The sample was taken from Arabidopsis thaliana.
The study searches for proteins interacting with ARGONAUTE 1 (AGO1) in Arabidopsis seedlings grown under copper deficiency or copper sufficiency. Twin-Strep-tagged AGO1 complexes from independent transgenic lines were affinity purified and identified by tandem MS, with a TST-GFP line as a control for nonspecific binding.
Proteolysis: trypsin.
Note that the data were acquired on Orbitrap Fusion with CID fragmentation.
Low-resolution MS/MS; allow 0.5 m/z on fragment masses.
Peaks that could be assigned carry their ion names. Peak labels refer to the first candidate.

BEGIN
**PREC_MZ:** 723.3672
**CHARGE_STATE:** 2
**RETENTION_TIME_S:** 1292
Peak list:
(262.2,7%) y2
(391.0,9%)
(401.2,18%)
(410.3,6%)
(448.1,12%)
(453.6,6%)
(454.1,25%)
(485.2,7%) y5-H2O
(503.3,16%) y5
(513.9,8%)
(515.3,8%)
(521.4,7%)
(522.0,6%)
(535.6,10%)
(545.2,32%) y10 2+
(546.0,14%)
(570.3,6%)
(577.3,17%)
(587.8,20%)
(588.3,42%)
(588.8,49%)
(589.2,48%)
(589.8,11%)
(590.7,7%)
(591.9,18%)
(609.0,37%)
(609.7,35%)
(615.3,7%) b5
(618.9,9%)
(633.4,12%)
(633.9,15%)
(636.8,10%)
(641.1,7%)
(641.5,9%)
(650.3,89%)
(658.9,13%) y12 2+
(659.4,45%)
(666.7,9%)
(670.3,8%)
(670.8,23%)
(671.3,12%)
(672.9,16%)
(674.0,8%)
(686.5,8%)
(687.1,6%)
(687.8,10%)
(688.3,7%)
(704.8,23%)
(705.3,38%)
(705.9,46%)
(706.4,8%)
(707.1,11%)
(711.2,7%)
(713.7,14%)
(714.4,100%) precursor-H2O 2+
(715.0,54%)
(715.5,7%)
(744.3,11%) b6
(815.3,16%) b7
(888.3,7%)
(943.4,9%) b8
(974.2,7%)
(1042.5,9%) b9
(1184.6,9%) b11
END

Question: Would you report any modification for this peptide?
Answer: Negative.

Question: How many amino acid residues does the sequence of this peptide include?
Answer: Number of residues: 13.

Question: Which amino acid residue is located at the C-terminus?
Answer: It is lysine (K).

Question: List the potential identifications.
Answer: ERAEEEAKVAADK (prob. 99%)

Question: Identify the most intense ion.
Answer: m/z 714.4 is due to precursor-H2O 2+, that is, the whole peptide after loss of water.